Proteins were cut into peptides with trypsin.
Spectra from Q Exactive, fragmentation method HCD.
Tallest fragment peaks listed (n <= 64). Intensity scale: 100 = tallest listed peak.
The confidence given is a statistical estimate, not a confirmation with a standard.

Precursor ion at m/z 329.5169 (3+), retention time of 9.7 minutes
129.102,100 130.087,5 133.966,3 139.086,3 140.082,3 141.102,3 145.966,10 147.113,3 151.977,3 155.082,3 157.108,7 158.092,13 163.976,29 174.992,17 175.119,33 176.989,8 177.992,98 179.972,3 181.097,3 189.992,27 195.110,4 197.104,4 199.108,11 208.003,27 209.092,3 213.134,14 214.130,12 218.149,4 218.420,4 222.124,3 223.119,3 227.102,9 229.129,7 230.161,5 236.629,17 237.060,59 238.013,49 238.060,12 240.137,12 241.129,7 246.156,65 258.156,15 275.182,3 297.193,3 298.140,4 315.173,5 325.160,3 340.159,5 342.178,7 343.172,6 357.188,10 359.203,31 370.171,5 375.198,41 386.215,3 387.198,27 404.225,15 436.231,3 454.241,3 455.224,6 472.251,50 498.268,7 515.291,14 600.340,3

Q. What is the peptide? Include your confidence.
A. RTEKPEAR
Estimated probability: 99%

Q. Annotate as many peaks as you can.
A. y1-H2O+ (157.108), y1-NH3+ (158.092), y1+ (175.119), y2-NH3+ (229.129), a2+ (230.161), y4++ (236.629), b2-NH3+ (241.129), y2+ (246.156), b2+ (258.156), int PEA (298.140), y3-H2O+ (357.188), a3+ (359.203), b3-NH3+ (370.171), y3+ (375.198), b3+ (387.198), y4-H2O+ (454.241), y4-NH3+ (455.224), y4+ (472.251), b4-NH3+ (498.268), b4+ (515.291), y5+ (600.340)